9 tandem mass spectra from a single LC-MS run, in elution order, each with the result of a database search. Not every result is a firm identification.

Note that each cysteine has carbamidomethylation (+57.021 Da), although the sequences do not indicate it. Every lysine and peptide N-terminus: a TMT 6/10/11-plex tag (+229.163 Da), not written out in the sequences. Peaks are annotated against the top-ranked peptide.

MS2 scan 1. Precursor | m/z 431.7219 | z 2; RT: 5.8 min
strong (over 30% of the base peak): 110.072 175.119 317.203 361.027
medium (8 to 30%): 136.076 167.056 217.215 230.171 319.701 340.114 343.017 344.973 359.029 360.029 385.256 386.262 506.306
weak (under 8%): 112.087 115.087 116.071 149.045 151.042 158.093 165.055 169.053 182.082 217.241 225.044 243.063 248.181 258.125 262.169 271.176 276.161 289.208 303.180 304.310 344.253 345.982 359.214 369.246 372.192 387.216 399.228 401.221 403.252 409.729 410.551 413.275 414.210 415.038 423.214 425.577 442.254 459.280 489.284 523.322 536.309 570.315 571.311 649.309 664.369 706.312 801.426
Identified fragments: no assignments
Match: unknown

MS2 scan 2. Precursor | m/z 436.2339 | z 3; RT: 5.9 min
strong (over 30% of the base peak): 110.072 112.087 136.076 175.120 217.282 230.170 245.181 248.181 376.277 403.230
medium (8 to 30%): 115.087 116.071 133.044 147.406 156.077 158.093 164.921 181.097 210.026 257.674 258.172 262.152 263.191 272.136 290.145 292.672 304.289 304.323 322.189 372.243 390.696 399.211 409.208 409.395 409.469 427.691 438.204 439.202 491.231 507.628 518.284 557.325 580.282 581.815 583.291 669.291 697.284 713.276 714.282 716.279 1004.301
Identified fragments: no assignments
Match: no reliable match

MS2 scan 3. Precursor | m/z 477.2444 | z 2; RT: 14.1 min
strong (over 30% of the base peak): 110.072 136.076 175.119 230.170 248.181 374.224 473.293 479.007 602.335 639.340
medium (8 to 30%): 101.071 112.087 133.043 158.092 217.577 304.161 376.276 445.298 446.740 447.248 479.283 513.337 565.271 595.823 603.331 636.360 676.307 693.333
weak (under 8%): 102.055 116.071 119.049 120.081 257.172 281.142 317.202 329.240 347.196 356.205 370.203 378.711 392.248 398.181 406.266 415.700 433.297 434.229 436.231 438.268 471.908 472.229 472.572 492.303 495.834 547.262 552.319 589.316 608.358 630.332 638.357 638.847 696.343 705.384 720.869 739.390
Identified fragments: no assignments
Match: no reliable match
Seems to contain ions of: VTGDHQENFR, charge 3, m/z 477.91; its peaks: 175.12 is y1+, 436.23 is y3+, 565.27 is y4+, 602.34 is b4+, 693.33 is y5+, 739.39 is b5+

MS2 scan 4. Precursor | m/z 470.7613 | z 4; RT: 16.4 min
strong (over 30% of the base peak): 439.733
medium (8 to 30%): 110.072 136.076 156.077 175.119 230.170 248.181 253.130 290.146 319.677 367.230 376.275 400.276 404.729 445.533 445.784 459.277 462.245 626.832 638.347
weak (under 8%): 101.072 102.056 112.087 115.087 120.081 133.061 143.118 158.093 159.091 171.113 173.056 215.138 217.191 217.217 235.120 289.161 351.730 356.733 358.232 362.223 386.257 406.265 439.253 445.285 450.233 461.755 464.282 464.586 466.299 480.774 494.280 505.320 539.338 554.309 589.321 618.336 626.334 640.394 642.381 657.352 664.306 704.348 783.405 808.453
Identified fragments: no assignments
Match: no confident match

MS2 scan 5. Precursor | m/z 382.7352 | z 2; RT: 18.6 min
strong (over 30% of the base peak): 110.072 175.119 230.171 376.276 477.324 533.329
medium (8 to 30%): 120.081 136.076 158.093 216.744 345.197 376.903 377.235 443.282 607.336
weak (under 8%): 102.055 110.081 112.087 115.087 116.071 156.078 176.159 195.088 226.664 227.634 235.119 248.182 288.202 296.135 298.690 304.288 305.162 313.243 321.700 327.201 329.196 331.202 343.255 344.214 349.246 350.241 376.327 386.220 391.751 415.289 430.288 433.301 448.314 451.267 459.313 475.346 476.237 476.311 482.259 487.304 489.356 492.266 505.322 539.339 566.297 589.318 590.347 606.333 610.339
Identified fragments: no assignments
Match: unknown

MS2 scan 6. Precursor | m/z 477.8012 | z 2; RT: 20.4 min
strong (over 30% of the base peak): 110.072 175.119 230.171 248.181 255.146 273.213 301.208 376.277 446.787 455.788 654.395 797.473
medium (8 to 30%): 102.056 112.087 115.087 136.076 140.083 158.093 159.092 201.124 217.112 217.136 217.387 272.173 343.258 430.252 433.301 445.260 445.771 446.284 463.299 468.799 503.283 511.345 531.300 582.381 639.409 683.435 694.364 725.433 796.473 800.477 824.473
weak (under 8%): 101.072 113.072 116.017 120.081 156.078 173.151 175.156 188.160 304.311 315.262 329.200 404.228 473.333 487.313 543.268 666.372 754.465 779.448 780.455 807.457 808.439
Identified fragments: 112.09 is imm. R-NH3, 158.09 is y1-NH3+, 175.12 is y1+, 230.17 is cleaved tag, 255.15 is y2-NH3+, 272.17 is y2+, 273.21 is a1+, 301.21 is b1+, 468.80 is p-H2O++, 511.35 is b3+, 582.38 is b4+, 654.40 is y6+, 683.44 is b5+
Match: APLATPR
Confidence: 55%
Not ruled out: none

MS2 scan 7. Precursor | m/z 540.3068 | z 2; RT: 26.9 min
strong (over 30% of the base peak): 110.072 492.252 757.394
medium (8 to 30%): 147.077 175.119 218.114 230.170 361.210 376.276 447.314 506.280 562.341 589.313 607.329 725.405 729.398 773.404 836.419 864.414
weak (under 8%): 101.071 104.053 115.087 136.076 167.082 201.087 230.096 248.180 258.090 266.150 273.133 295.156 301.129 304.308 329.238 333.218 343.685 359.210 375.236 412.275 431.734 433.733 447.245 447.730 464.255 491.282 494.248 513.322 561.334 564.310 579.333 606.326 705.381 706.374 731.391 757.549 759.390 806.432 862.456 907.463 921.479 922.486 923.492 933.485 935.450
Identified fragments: 175.12 is y1+, 230.17 is cleaved tag, 375.24 is y3+, 491.28 is b2+, 705.38 is b4+, 806.43 is b5+
Match: NFVDTVR
Confidence: 30%
Not ruled out: none

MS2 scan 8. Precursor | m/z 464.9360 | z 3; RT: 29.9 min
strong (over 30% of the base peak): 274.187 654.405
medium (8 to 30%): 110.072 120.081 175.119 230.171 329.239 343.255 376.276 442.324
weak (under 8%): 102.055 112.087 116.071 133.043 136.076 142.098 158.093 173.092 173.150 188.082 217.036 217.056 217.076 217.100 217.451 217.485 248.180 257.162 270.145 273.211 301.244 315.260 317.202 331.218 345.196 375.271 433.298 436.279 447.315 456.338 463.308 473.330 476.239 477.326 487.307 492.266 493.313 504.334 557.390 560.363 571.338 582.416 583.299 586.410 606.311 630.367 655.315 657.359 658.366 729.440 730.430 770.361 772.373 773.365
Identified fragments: 133.04 is imm. C(cam), 230.17 is cleaved tag, 315.26 is a1+, 343.26 is b1+, 376.28 is y1+, 456.34 is b2+, 487.31 is y2-NH3+, 504.33 is y2+, 557.39 is b3+, 729.44 is b5+
Match: LLTGDCQK
Confidence: 85%
Not ruled out: none
Precursor error: +1.0 ppm

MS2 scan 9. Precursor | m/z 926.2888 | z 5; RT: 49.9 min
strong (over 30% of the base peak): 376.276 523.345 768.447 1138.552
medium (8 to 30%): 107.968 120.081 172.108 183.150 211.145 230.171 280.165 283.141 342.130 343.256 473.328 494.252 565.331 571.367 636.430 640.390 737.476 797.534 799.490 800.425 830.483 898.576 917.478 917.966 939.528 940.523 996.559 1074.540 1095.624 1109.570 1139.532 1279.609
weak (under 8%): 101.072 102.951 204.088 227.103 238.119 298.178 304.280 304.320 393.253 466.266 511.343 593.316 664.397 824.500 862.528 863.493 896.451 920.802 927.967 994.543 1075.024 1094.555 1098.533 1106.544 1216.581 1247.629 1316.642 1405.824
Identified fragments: 101.07 is imm. Q, 120.08 is imm. F, 183.15 is int. PL-CO, 211.15 is int. PL, 227.10 is int. PE, 230.17 is cleaved tag, 280.17 is int. PLS-H2O, 283.14 is int. QPG, 298.18 is int. PLS, 342.13 is int. PED, 343.26 is b1+, 376.28 is y1+, 466.27 is int. PSAPL, 511.34 is b3+, 523.35 is y2+, 636.43 is y3+, 640.39 is b4+, 737.48 is y4+, 768.45 is b5+, 824.50 is y5+, 830.48 is y14++, 939.53 is y6+, 940.52 is y6+ isotope, 994.54 is b7+, 996.56 is y7+, 1095.62 is y8+, 1109.57 is b8+, 1138.55 is b19++, 1279.61 is b22++
Match: LPAEQPEDPTGLM[+15.9949]QHSGNQPGQPLSLPSAPLVVGDSTIFK
Confidence: 90%
Not ruled out: none
Precursor error: +0.7 ppm

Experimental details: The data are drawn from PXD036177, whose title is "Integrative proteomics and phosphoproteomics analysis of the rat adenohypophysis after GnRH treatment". Sample: Rattus norvegicus. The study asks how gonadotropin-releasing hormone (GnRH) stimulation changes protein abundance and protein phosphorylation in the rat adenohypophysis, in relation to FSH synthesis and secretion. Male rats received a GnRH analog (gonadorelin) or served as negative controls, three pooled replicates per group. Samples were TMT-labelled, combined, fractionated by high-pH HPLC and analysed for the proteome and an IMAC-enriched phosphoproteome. Experimental condition: material: adenohypophysis; multiplexed conditions: negative control and GnRH (gonadorelin) treated. Digestion: trypsin. The mass spectrometer used was Q Exactive HF, with HCD as the fragmentation method.